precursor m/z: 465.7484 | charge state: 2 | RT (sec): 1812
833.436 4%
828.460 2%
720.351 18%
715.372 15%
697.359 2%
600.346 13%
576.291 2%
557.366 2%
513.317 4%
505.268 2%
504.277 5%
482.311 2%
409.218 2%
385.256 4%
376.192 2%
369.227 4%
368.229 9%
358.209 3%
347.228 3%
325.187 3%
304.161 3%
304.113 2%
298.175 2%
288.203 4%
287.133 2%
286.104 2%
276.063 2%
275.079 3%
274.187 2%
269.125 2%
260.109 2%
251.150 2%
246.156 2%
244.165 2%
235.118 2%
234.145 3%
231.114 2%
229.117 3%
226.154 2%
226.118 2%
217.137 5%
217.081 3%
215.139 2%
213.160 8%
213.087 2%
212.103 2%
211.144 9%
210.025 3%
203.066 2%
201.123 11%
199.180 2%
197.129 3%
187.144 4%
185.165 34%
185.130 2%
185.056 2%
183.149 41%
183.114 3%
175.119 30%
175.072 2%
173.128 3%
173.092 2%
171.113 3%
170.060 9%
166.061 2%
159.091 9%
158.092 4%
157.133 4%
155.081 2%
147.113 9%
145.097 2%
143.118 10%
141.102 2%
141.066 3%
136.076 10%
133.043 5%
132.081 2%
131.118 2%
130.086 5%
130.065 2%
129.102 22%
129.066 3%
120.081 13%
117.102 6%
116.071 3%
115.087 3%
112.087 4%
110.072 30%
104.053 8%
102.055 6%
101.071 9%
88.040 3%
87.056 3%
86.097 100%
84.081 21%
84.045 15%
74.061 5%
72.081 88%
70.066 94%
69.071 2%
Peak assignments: 86.097 [imm(L/I)] | 70.066 [imm(P)] | 183.149 [a2] | 175.119 [y1] | 720.351 [y6] | 84.045 [imm(E-H2O)] | 211.144 [b2] | 102.055 [imm(E)] | 504.277 [y4] | 158.092 [y1-NH3] | 833.436 [y7] | 112.087 [imm(R-NH3)] | 304.161 [y2] | 304.113 [internal-SES] | 298.175 [b3] | 287.133 [y2-NH3] | 286.104 [internal-SES-H2O]
Ranking: {"PISESLER": "60%"}

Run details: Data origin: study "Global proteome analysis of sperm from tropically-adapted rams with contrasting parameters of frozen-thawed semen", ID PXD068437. The origin of the sample is Ovis aries. Conditions of this sample: strain: hair sheep. Proteins were cut into peptides with trypsin. The peptides were measured on Q Exactive Plus.